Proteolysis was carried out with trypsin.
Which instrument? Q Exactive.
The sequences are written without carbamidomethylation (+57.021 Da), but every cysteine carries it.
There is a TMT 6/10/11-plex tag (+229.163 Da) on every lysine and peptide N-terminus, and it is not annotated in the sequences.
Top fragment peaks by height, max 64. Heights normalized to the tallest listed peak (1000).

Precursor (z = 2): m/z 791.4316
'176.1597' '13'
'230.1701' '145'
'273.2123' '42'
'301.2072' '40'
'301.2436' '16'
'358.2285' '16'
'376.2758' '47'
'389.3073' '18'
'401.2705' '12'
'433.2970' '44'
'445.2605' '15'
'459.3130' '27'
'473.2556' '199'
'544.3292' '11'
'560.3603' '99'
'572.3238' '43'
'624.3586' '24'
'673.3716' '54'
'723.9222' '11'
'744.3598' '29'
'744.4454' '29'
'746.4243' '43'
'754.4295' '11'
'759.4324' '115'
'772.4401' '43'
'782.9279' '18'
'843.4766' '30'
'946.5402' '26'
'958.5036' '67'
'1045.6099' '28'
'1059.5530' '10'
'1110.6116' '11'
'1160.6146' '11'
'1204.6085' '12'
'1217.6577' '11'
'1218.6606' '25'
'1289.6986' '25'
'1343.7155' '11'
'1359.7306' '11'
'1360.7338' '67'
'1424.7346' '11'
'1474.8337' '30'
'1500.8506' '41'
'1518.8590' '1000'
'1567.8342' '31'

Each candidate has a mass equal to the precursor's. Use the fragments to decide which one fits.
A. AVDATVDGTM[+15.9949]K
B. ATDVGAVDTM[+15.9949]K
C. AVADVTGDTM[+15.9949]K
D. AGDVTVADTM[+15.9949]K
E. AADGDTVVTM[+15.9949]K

D: AGDVTVADTM[+15.9949]K. Matched b and y ions stand at 5 for A, 7 for B, 6 for C, 11 for D and 5 for E.

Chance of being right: 99%
Matched peaks:
* 230.17 = tag ion
* 273.21 = a1
* 301.21 = b1
* 358.23 = b2
* 376.28 = y1
* 445.26 = a3
* 459.31 = y2-CH4SO
* 473.26 = b3
* 544.33 = a4
* 560.36 = y3-CH4SO
* 572.32 = b4
* 624.36 = y3
* 673.37 = b5
* 744.45 = a6
* 746.42 = y5-CH4SO
* 754.43 = b6-H2O
* 759.43 = p-CH4SO^2
* 772.44 = b6
* 843.48 = b7
* 946.54 = y7-CH4SO
* 958.50 = b8
* 1045.61 = y8-CH4SO
* 1059.55 = b9
* 1217.66 = y10-CH4SO